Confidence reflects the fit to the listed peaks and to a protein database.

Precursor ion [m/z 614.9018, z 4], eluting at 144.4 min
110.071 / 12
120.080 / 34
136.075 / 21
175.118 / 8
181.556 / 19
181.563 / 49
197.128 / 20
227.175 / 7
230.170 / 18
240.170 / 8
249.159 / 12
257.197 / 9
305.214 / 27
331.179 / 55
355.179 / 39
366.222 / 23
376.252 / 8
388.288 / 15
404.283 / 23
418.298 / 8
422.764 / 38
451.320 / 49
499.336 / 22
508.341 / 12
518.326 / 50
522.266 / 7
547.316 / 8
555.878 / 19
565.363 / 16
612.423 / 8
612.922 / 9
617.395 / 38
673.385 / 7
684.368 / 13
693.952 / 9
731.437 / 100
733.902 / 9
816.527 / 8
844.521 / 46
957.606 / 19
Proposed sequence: [TMTpro]-VNVNLLIYLLNK[TMTpro]K[TMTpro] [98%]
Mods: a TMTpro tag on the N-terminus, a TMTpro tag on K12 and a TMTpro tag on K13; Formula: C97[13C]21H201N21[15N]6O27; Precursor mass error: +2.8 ppm; Intensity explained: 50%; Protein match: Ras GTPase-activating-like protein IQGAP2 (IQGAP2, Q13576); Protein positions: 1559-1571; Precursor neutral mass: 2455.578 Da
Labelled peaks: imm(Y) 136.075; LL internal 227.175; tag ion 305.214; b1 404.283; y1 451.320; y3^2 499.336; b2 518.326; y4^2 555.878; y5^2 612.423; y5^2+i 612.922; b3 617.395; y6^2 693.952; b4 731.437; a5 816.527; b5 844.521; b6 957.606

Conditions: Sample from Homo sapiens. The study develops a plate-based, low-input, 18-plex TMT reactive cysteine profiling platform and uses it to screen electrophile libraries and covalent drugs for cysteine engagement in native human cell proteomes. Compound-treated lysates are labelled with a desthiobiotin iodoacetamide probe, multiplexed with TMT, enriched on streptavidin and analysed by LC-MS/MS. The sample: strain: HEK293T; material: cell lysate; extract: DBIA-labelled cysteine peptides, streptavidin enrichment. Cleavage enzyme: trypsin. Spectra were acquired by HCD fragmentation; the instrument was Orbitrap Eclipse.